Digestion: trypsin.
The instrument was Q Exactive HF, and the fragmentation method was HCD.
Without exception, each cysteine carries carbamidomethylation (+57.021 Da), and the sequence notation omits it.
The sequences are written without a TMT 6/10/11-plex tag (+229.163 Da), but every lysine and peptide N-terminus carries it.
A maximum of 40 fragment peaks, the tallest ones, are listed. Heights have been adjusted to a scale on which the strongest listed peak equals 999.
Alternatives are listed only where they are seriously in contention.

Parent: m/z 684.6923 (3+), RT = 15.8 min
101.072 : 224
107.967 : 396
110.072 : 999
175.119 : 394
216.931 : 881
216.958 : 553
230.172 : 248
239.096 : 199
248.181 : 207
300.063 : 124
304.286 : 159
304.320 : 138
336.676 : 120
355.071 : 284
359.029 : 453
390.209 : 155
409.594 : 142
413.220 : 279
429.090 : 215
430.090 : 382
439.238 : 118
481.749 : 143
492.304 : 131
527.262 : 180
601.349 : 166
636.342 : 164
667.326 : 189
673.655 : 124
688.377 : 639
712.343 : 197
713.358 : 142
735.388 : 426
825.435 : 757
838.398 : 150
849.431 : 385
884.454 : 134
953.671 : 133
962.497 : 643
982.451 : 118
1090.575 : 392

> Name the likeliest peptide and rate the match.
YVQDNLQHHSQQVAR - almost certain, 99%

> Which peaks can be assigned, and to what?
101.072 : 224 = imm(Q)
107.967 : 396 = none
110.072 : 999 = imm(H)
175.119 : 394 = y1
216.931 : 881 = none
216.958 : 553 = none
230.172 : 248 = intact tag
239.096 : 199 = none
248.181 : 207 = none
300.063 : 124 = none
304.286 : 159 = none
304.320 : 138 = none
336.676 : 120 = none
355.071 : 284 = none
359.029 : 453 = none
390.209 : 155 = none
409.594 : 142 = none
413.220 : 279 = y7^2
429.090 : 215 = none
430.090 : 382 = none
439.238 : 118 = none
481.749 : 143 = y8^2
492.304 : 131 = b2
527.262 : 180 = none
601.349 : 166 = y5
636.342 : 164 = none
667.326 : 189 = none
673.655 : 124 = none
688.377 : 639 = y6
712.343 : 197 = none
713.358 : 142 = none
735.388 : 426 = b4
825.435 : 757 = y7
838.398 : 150 = none
849.431 : 385 = b5
884.454 : 134 = none
953.671 : 133 = none
962.497 : 643 = none
982.451 : 118 = none
1090.575 : 392 = b7

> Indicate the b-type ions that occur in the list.
b2, b4, b5 and b7.

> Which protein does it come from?
Methionine synthase reductase (Mtrr, Q498R1), residues 626 to 640.

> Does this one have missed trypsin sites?
None present.

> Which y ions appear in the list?
y1, y5, y6, y7 and y8.